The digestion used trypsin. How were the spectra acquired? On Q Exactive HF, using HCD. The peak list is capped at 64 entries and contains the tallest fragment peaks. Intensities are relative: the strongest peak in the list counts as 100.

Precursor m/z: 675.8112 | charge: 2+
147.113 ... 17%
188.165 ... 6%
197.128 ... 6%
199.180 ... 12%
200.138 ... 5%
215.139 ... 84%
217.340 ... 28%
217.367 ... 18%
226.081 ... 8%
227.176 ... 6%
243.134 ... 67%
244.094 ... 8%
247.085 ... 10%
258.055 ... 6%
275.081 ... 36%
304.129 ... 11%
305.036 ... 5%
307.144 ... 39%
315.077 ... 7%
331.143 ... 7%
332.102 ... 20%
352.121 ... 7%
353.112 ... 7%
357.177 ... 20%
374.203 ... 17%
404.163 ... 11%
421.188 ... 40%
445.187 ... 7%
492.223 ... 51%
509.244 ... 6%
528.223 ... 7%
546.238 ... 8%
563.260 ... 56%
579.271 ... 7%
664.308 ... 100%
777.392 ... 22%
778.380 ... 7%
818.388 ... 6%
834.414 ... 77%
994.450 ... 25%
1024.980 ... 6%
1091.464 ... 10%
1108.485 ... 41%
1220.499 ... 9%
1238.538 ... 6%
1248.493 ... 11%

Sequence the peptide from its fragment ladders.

Neutral mass 1349.608 Da (precursor m/z 675.8112, 2+).

y ladder (C-terminus first), start = water + proton (19.018):
y1 147.113: +128.095 = K
y2 307.144: +160.031 = C(+57.02)
y3 421.188: +114.044 = N
y4 492.223: +71.035 = A
y5 563.260: +71.037 = A
y6 664.308: +101.048 = T
y7 777.392: +113.084 = L/I
y8 834.414: +57.022 = G
y9 994.450: +160.036 = C(+57.02)
y10 1108.485: +114.035 = N
From the last y ion to the whole peptide (MH+): 242.13 = possibly E + L/I, or K + N (order not shown)

b ladder, starting at 1.007 for a proton, read from the N-terminus:
b2 243.134: +242.127 = possibly E + L/I, or K + N (order not shown)
b3 357.177: +114.043 = N

Putting the steps together: <242.127>NC[Carbamidomethyl]GLTAANC[Carbamidomethyl]K. This is not a full sequence. L stands for leucine or isoleucine, which have the same mass.

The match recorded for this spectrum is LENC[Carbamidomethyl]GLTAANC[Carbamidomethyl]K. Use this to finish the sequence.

242.127 Da is LE, whose residues add up to 242.127.
Calculated mass 1349.607 Da; observed 1349.608 Da.

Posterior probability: 99%
What each peak is:
147.113  y1
215.139  a2
226.081  internal EN-H2O
243.134  b2
244.094  internal EN
247.085  internal NC[Carbamidomethyl]-CO
275.081  internal NC[Carbamidomethyl]
307.144  y2
331.143  internal C[Carbamidomethyl]GL
332.102  internal NC[Carbamidomethyl]G
357.177  b3
404.163  y3-NH3
421.188  y3
445.187  internal NC[Carbamidomethyl]GL
492.223  y4
546.238  y5-NH3
563.260  y5
664.308  y6
777.392  y7
834.414  y8
994.450  y9
1091.464  y10-NH3
1108.485  y10
1220.499  y11-NH3